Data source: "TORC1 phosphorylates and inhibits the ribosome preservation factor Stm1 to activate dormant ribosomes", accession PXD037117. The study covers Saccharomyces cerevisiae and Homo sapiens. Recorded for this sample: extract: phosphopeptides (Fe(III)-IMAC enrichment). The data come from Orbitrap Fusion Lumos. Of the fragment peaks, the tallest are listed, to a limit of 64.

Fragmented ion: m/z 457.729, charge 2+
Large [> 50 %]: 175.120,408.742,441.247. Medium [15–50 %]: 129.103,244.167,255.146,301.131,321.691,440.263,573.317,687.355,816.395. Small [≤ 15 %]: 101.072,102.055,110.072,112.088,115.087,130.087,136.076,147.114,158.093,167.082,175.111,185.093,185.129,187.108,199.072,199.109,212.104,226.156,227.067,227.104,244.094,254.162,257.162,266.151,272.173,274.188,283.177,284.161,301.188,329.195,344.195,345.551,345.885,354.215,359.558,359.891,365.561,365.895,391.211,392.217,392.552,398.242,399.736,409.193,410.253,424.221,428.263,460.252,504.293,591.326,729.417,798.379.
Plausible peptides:
* KS(+79.97)LFSPR | 60%
* KSLFS(+79.97)PR | 35%
Too few site-determining ions to place the modification firmly.
Ions assigned (best match):
- y1, 175.120
- y2, 272.173
- b3, 409.193
- y1-NH3, 158.093
- y2-H2O, 254.162
- y2-NH3, 255.146
- y5-H2O++, 301.188
- b6-H3PO4++, 321.691
- prec-H3PO4++, 408.742
- imm. R-NH3, 112.088